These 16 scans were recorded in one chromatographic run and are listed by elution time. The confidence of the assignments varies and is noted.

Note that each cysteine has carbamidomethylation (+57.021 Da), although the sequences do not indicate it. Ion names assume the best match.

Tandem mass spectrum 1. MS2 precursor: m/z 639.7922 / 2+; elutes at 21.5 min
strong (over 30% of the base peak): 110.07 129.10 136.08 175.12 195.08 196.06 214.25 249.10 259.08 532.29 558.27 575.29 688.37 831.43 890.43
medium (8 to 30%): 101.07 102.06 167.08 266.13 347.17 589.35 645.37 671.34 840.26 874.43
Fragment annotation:
259.08  b2-H2O
175.12  y1
575.29  y5
558.27  y5-NH3
688.37  y6
347.17  y3
101.07  immonium Q
671.34  y6-NH3
102.06  a1
874.43  y8
What it could be:
  EM(ox)QGELGK(carb)GDR - 0.85
  something unlisted - 0.15
Modifications: oxidation on M2 and carbamylation on K8 | Cleavages seen: 5 of 10 | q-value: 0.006 | Order not shown by the fragments: E1-Q3, G4-E5, G7-K8, G9-D10

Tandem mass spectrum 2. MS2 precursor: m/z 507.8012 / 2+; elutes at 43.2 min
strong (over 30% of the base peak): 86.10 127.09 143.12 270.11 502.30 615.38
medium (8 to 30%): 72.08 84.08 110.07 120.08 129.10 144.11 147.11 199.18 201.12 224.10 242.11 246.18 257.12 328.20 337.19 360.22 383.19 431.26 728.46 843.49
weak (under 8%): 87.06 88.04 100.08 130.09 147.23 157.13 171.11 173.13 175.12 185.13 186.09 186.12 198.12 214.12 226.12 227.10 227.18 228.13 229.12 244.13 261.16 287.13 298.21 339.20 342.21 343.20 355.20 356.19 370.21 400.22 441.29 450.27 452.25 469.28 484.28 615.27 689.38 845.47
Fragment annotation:
86.10  immonium L/I
502.30  y5
615.38  y6
270.11  b2-NH3
84.08  immonium K-NH3
728.46  y7
129.10  y1-H2O
383.19  b3-NH3
431.26  y4
199.18  int. LL-CO
72.08  immonium V
843.49  y8
147.11  y1
257.12  int. AAN
360.22  y3
144.11  a1
246.18  y2
201.12  int. DL-CO
287.13  b2
356.19  int. AANV
130.09  y1-NH3
370.21  int. LAAN
227.18  int. LL
186.12  int. NV-CO
343.20  y3-NH3
87.06  immonium N
400.22  b3
229.12  int. DL
186.09  int. AN
214.12  int. NV
88.04  immonium D
185.13  int. LA
298.21  int. LLA
157.13  int. LA-CO
What it could be:
  K(carb)DLLAANVK - 0.90
Modifications: carbamylation on K1 | Cleavages seen: 8 of 8 | Order not shown by the fragments: none

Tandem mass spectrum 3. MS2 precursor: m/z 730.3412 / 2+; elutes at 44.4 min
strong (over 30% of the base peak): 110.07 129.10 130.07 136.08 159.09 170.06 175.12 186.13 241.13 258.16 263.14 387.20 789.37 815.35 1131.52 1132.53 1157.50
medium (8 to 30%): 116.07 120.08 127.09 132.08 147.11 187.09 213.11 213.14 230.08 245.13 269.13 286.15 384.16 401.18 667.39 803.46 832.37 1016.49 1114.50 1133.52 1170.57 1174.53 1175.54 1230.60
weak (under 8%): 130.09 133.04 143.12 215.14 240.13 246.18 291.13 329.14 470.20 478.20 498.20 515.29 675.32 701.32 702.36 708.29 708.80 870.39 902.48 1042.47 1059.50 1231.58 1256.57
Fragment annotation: no assignments
What it could be: unassigned

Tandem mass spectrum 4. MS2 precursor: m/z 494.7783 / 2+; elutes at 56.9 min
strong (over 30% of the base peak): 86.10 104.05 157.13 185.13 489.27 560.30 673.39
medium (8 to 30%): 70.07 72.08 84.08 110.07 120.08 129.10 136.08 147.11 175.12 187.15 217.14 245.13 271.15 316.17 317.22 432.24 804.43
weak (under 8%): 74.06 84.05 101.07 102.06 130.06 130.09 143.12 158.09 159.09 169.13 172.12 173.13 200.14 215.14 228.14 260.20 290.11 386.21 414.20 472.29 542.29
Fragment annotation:
86.10  immonium L/I
157.13  a2
185.13  b2
104.05  immonium M
560.30  y6
673.39  y7
489.27  y5
317.22  y3
217.14  int. LM-CO
129.10  y1-H2O
84.08  immonium K-NH3
804.43  y8
147.11  y1
316.17  b3
432.24  y4
245.13  int. LM
260.20  y2
130.09  y1-NH3
What it could be:
  ALMLAGN(deam)GLK - 0.99
Modifications: deamidation on N7 | Cleavages seen: 8 of 9 | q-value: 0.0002 | Order not shown by the fragments: A1-L2

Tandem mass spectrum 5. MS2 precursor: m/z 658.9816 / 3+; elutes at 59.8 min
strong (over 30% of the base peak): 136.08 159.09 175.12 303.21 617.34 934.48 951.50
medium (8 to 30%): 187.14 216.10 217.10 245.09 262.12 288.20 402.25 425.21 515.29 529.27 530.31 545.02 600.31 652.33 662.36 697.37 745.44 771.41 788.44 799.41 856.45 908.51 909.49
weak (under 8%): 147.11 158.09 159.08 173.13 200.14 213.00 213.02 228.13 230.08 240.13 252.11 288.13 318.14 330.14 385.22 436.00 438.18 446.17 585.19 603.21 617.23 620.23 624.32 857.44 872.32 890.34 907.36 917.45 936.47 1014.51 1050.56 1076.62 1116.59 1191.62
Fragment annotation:
617.34  y5
136.08  immonium Y
175.12  y1
951.50  y7
934.48  y7-NH3
771.41  y6-NH3
788.44  y6
262.12  b2
530.31  y4
402.25  y3
216.10  int. SQ
600.31  y5-NH3
245.09  b2-NH3
288.20  y2
907.36  b9-H2O
228.13  int. NL
159.08  int. GT
200.14  int. NL-CO
158.09  y1-NH3
1050.56  y8
620.23  b6
1191.62  y10-NH3
230.08  int. GGD
603.21  b6-NH3
385.22  y3-NH3
330.14  int. SQN
What it could be:
  FNGGDEFGTVYK(carb)SQNLR - 0.90
Modifications: carbamylation on K12 | Cleavages seen: 10 of 16 | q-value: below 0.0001 | Order not shown by the fragments: F1-N2, G3-E6, F7-T9

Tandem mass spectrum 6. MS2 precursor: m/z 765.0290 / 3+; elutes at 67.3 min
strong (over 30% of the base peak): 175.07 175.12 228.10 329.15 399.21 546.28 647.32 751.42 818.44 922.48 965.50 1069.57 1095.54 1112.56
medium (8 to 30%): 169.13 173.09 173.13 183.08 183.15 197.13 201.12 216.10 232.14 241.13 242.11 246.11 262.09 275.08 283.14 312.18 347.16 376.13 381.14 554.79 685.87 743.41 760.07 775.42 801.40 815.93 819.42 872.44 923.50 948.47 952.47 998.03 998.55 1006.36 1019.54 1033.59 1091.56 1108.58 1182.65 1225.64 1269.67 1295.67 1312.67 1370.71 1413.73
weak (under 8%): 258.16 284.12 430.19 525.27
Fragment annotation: no assignments
What it could be: unassigned

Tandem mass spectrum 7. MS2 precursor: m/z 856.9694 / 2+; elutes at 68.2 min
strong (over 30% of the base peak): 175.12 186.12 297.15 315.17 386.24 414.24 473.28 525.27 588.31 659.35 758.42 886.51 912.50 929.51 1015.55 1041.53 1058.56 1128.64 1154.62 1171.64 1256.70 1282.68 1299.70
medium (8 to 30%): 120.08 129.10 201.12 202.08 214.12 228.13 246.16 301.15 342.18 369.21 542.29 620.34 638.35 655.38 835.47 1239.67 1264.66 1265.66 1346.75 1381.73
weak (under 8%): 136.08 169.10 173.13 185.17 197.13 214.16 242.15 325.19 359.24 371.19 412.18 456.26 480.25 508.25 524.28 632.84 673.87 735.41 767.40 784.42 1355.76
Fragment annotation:
659.35  y6
473.28  y4
758.42  y7
315.17  b3
1154.62  y10-NH3
1282.68  y11-NH3
1058.56  y9
1041.53  y9-NH3
386.24  a4
1171.64  y10
414.24  b4
588.31  y5
175.12  y1
186.12  int. NV-CO
929.51  y8
297.15  b3-H2O
525.27  b5-NH3
1299.70  y11
301.15  int. EK(carb)
246.16  y2
202.08  int. SN
342.18  int. NVQ
542.29  b5
228.13  int. VQ
201.12  b2
638.35  b6-NH3
214.12  int. NV
655.38  b6
1381.73  y12-NH3
524.28  b5-H2O
359.24  y3
784.42  b7
173.13  a2
242.15  int. QL
371.19  int. QLE
456.26  y4-NH3
214.16  int. QL-CO
What it could be:
  LSNVQLEK(carb)VADNIAR - 0.90
Modifications: carbamylation on K8 | Cleavages seen: 13 of 14 | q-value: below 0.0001 | Order not shown by the fragments: L1-S2

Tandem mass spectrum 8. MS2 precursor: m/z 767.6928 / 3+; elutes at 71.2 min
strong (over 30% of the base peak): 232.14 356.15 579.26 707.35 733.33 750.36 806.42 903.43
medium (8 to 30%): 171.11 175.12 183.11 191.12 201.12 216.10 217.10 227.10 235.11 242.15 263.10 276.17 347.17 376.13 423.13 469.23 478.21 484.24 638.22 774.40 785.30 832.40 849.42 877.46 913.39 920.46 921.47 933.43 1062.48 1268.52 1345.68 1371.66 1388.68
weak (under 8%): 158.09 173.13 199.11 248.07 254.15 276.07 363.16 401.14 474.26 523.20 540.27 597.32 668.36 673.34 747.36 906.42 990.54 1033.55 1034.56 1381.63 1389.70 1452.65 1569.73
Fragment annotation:
579.26  y5
232.14  y2
733.33  y6-NH3
903.43  y8-NH3
356.15  int. PEE
750.36  y6
849.42  y7
832.40  y7-NH3
478.21  y4
1268.52  b10
921.47  y8 M+1
1371.66  y12-NH3
920.46  y8
263.10  b2
423.13  b3
638.22  b5
347.17  y3
227.10  int. PE
235.11  a2
171.11  int. AV
785.30  b6
469.23  int. PEEI
1388.68  y12
376.13  int. CSQ
276.17  int. FK
913.39  b7
216.10  int. SQ
175.12  y1
484.24  int. KPEE
540.27  int. PEEIA
1452.65  b12
523.20  int. CSQF
199.11  int. PE-CO
363.16  int. SQF
1033.55  y9
158.09  y1-NH3
248.07  int. CS
What it could be:
  FDCSQFKPEEIAVK(carb)TMDGR - 0.90
Modifications: carbamylation on K14 | Cleavages seen: 14 of 18 | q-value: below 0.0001 | Order not shown by the fragments: F1-D2, S4-Q5, P8-E10

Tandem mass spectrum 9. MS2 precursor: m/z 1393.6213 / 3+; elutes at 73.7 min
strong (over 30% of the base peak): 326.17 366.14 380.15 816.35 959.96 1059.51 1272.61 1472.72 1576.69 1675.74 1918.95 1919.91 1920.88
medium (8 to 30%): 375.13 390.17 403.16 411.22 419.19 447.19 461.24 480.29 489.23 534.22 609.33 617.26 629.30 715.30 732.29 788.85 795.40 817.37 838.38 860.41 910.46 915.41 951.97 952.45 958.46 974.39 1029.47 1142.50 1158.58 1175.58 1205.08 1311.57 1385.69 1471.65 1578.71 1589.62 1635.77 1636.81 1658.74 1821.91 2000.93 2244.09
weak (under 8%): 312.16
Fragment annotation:
959.96  y17++
1918.95  y17
326.17  int. PEV
1059.51  y9
1272.61  y11
1472.72  y13
447.19  int. PGEY
403.16  b3
1158.58  y10
958.46  y8
390.17  int. YPE
1385.69  y12
2000.93  y18-NH3
1589.62  b14-H2O
617.26  b5
2244.09  y20
609.33  y5
375.13  int. CVD
974.39  b8
489.23  int. YPEV
795.40  y7
480.29  y4
534.22  int. PGEYS
What it could be:
  IECVDNQDGTCDVTYYPEVPGEYSINVTYADEHVPK picked at isotope +2 - 0.90
Modifications: only the fixed ones | Cleavages seen: 14 of 35 | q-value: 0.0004 | Order not shown by the fragments: I1-C3, V4-D5, N6-D8, G9-Y16, P17-V19, P20-Y23, A30-D31, H33-K36

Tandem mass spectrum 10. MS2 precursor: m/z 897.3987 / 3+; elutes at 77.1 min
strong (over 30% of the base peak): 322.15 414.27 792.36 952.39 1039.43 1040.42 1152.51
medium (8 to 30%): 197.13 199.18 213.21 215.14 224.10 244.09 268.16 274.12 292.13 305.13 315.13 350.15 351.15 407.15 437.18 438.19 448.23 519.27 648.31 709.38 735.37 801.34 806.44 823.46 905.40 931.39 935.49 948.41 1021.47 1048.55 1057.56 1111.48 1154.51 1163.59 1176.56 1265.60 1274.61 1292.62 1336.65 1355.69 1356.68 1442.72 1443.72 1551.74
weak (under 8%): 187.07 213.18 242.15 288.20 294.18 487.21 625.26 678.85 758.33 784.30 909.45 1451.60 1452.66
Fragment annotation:
1039.43  y9
1152.51  y10
792.36  y7
952.39  y8
519.27  y4
407.15  int. YQD
648.31  y5
1265.60  y11
948.41  b8
1336.65  y12
801.34  b7
315.13  int. ENA
931.39  b8-NH3
448.23  y3
1111.48  b9
288.20  y2
187.07  b2
784.30  b7-NH3
487.21  b4
What it could be:
  DAEK(carb)ENAFYQDALLSCGSEACLR - 0.90
Modifications: carbamylation on K4 | Cleavages seen: 15 of 22 | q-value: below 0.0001 | Order not shown by the fragments: D1-A2, E3-K4, E5-A7, Q10-D11, G17-S18, L22-R23

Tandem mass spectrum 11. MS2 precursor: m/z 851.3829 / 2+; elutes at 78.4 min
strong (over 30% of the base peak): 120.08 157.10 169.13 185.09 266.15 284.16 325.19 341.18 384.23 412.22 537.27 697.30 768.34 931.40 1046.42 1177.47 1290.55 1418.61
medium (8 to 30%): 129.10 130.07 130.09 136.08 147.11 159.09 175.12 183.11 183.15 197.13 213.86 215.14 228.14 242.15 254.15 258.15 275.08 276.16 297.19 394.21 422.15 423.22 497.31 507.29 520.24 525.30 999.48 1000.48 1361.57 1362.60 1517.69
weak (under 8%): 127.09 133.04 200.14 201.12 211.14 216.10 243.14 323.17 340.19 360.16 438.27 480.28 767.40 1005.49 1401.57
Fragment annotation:
185.09  b2
157.10  a2
1418.61  y12
1177.47  y9
412.22  b5
1046.42  y8
169.13  int. PV-CO
1290.55  y10
266.15  b3-H2O
120.08  immonium F
697.30  y5
931.40  y7
341.18  b4
768.34  y6
284.16  b3
325.19  int. PVGA
384.23  a5
537.27  y4
197.13  int. PV
254.15  int. PVG
129.10  y1-H2O
525.30  b6
136.08  immonium Y
497.31  a6
423.22  y3
1517.69  y13
394.21  b5-H2O
147.11  y1
228.14  int. VGA
258.15  y2-H2O
507.29  b6-H2O
275.08  int. CN
520.24  y4-NH3
242.15  int. GAL
276.16  y2
130.09  y1-NH3
422.15  int. CNF
323.17  b4-H2O
360.16  int. LMD
438.27  int. PVGAL
133.04  immonium C(cam)
What it could be:
  SPVGALMDYACNFEK - 0.75
  something unlisted - 0.25

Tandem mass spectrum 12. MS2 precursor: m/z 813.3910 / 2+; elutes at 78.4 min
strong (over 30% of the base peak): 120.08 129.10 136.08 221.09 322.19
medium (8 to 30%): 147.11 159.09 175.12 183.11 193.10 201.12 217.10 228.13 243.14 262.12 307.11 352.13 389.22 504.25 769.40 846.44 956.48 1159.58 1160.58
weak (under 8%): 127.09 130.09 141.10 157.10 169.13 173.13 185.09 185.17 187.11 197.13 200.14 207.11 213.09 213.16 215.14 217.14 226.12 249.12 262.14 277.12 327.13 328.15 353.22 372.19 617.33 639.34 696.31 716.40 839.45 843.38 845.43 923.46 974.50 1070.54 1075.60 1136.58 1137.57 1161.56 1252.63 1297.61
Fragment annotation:
136.08  immonium Y
129.10  y1-H2O
221.09  b2
352.13  b3
147.11  y1
1160.58  y10
159.09  immonium W
389.22  y4
193.10  a2
201.12  y2-NH3
846.44  y8 M+1
956.48  y9-H2O
504.25  y5
130.09  y1-NH3
716.40  y7
974.50  y9
845.43  y8
372.19  y4-NH3
617.33  y6
200.14  y2-H2O
What it could be:
  GYMIWQ(deam)EVIDNGAK picked at isotope +1 - 0.80
  GYMIWQEVIDNGAK picked at isotope +2 - 0.10
The 1 Da shift has two readings: isotope or deamidation.

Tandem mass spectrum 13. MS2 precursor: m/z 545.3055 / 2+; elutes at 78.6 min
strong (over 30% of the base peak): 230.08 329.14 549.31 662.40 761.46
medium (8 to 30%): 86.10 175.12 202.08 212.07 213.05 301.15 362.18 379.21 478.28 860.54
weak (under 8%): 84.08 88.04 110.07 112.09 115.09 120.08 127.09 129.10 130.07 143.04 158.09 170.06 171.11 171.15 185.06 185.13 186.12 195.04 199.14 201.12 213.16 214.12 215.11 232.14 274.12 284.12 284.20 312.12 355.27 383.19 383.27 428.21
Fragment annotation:
230.08  b2
662.40  y6
761.46  y7
329.14  b3
549.31  y5
86.10  immonium L/I
478.28  y4
301.15  a3
175.12  y1
379.21  y3
202.08  a2
213.05  b2-NH3
362.18  y3-NH3
860.54  y8
212.07  b2-H2O
284.20  int. VLA
120.08  immonium F
88.04  a1
232.14  y2
428.21  b4
215.11  y2-NH3
171.11  int. AV
312.12  b3-NH3
213.16  int. VL
158.09  y1-NH3
199.14  int. VV
171.15  int. VV-CO
185.13  int. LA
214.12  int. NV
112.09  immonium R-NH3
383.27  int. VVLA
186.12  int. NV-CO
What it could be:
  DNVVLAVFGR - 0.75
  something unlisted - 0.25

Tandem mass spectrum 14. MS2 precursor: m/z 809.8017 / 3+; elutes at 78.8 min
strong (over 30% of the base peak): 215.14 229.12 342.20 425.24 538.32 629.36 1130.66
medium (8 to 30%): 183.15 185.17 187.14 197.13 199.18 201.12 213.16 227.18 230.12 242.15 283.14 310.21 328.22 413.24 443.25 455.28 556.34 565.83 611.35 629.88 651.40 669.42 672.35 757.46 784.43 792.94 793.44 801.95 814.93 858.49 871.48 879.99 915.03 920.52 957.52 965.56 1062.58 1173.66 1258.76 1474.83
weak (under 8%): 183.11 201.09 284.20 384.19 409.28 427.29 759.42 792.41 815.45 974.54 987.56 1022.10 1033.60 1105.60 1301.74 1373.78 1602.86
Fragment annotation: no assignments
What it could be: no reliable match

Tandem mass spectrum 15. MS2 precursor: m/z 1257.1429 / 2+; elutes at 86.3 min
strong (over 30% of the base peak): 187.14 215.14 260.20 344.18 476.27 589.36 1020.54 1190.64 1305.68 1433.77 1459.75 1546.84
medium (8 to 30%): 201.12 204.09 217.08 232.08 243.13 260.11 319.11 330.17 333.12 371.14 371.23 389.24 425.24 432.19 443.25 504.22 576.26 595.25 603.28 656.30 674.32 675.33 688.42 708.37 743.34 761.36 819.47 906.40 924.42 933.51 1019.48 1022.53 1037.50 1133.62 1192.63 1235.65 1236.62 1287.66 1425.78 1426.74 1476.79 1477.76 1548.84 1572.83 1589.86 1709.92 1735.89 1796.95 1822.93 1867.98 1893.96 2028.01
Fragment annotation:
344.18  b3
476.27  y4
1305.68  y12
1190.64  y11
1020.54  y9
589.36  y5
215.14  b2
187.14  a2
1459.75  y13-NH3
260.20  y2
443.25  b4
688.42  y6
1476.79  y13
1572.83  y14-NH3
933.51  y8
1589.86  y14
819.47  y7
1735.89  y15-NH3
1287.66  y12-H2O
656.30  b6-H2O
674.32  b6
743.34  b7-H2O
1133.62  y10
1822.93  y16-NH3
1037.50  b9
371.23  y3-H2O
906.40  b8-H2O
201.12  int. IS
319.11  int. CAS
217.08  int. SE
260.11  int. VC
330.17  int. ISE
432.19  int. SNMV
761.36  b7
924.42  b8
243.13  int. LE
425.24  b4-H2O
389.24  y3
1893.96  y17-NH3
603.28  b5
232.08  int. CA
333.12  int. SNM
What it could be:
  TLEVCASYLK(carb)DGISNMVISEIK - 0.90
Modifications: carbamylation on K10 | Cleavages seen: 19 of 21 | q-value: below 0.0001 | Order not shown by the fragments: T1-L2, I21-K22

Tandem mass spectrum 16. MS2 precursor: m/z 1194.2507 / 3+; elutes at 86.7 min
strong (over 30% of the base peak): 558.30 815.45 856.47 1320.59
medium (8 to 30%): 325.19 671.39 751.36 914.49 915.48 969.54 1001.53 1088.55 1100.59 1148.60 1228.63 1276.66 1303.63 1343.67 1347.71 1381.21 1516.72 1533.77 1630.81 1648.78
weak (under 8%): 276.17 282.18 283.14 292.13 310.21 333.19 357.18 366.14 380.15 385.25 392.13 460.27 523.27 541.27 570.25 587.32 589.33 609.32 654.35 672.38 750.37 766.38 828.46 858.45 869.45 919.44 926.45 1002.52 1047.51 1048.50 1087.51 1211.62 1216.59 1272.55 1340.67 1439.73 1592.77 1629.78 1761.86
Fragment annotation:
558.30  y5
856.47  y8
1320.59  b12
969.54  y9
1343.67  y12
751.36  b6
1100.59  y10
1516.72  b14
1228.63  y11
1629.78  b15
1439.73  y13-NH3
1047.51  b9
1211.62  y11-NH3
541.27  y5-NH3
333.19  y3
1087.51  b10-NH3
570.25  int. PAQGTD
919.44  b8
392.13  int. MEM
654.35  y6-NH3
357.18  int. IDQ
283.14  int. PQG
276.17  y2
310.21  int. PVL
What it could be:
  FNFRGEPAQGTDPVLTMEMIDQMIGQIPQGTR picked at isotope +3 - 0.90
Modifications: none | Cleavages seen: 14 of 31 | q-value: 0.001 | Order not shown by the fragments: F1-E6, P7-A8, G10-D12, P13-V14, T16-I20, G25-I27, P28-Q29, T31-R32

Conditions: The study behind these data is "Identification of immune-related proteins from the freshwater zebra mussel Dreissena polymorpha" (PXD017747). Organism: Dreissena polymorpha. Protein digestion was performed with trypsin. For these measurements the instrument was Q Exactive HF.